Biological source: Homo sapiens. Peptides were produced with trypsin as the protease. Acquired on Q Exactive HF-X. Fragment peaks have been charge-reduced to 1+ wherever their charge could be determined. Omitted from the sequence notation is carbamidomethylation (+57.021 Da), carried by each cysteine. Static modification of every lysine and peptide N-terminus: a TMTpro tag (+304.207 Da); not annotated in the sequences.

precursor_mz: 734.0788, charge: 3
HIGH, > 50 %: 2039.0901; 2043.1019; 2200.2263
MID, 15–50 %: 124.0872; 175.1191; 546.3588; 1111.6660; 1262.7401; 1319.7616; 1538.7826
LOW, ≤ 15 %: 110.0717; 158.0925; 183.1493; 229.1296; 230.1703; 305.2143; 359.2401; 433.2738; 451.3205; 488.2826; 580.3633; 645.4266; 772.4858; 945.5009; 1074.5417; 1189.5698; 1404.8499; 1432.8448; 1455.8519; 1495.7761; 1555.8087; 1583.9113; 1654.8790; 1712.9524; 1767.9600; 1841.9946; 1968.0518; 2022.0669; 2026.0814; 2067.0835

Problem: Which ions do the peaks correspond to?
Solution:
* 175.1191 = y1 +R
* 359.2401 = y3 +LA
* 488.2826 = y4 +E
* 945.5009 = y8
* 1074.5417 = y9 +Q(deam)
* 1189.5698 = y10 +D
* 1555.8087 = y13 +PIR
* 1654.8790 = y14 +V
* 1767.9600 = y15 +L
* 433.2738 = b1 +Q
* 546.3588 = b2 +L
* 645.4266 = b3 +V
* 1455.8519 = b10
* 1583.9113 = b11 +Q
* 1712.9524 = b12 +E
* 1841.9946 = b13 +E
* 158.0925 = y1-NH3
* 229.1296 = y2-NH3
* 1538.7826 = y13-NH3
* 2200.2263 = prec
* 305.2143 = cleaved tag

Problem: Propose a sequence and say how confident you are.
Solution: {"QLVPIRDQ(deam)SLQEELAR": "98%"}

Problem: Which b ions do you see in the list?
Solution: b1, b2, b3, b10, b11, b12 and b13.

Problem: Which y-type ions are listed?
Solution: y1, y3, y4, y8, y9, y10, y13, y14 and y15.